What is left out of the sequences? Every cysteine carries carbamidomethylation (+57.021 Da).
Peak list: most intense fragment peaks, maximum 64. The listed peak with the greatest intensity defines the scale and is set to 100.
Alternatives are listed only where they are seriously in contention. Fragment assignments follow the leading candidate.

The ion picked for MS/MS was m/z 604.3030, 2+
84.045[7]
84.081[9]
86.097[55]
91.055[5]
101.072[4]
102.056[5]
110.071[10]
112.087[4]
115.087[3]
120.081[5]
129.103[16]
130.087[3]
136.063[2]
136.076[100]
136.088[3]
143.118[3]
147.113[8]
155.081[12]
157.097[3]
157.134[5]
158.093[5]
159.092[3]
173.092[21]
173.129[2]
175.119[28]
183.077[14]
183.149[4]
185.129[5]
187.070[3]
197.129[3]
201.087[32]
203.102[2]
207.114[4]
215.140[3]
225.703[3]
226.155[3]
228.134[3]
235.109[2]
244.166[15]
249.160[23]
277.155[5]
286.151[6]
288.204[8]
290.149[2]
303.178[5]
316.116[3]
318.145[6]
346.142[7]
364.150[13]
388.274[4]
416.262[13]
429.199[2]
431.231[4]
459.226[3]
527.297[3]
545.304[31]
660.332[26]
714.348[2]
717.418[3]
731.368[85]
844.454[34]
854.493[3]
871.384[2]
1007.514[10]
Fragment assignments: 175.119 -> y1 +R, 303.178 -> y2 +Q, 416.262 -> y3 +L, 545.304 -> y4 +E, 660.332 -> y5 +D, 731.368 -> y6 +A, 844.454 -> y7 +I, 1007.514 -> y8 +Y, 201.087 -> b2 +EA, 364.150 -> b3 +Y, 158.093 -> y1-17, 286.151 -> y2-17, 527.297 -> y4-18, 714.348 -> y6-17, 183.077 -> b2-18, 346.142 -> b3-18, 459.226 -> b4-18, 102.056 -> a1, 173.092 -> a2, 157.134 -> IA-28 internal, 185.129 -> IA internal, 187.070 -> AD internal, 207.114 -> AY-28 internal, 235.109 -> AY internal, 249.160 -> YI-28 internal, 277.155 -> YI internal, 316.116 -> ADE internal, 429.199 -> IADE internal, 84.045 -> E-18 immonium, 86.097 -> L/I immonium, 101.072 -> Q immonium, 112.087 -> R-17 immonium, 136.076 -> Y immonium
Proposed peptide: EAYIADELQR, 0.99
Modified residues: none | Theoretical neutral mass: 1206.5881 Da | Matched intensity: 79% | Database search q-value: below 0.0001 | Protein match: SpoIIE family protein phosphatase (OGH68_23625, A0ABY6IDY9) | Observed mass: 1206.591 Da

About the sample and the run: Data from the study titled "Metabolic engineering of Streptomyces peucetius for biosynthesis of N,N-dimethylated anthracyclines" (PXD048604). Sample: Streptomyces peucetius subsp. caesius. The proteins underwent trypsin digestion. Setup: Q Exactive HF, HCD.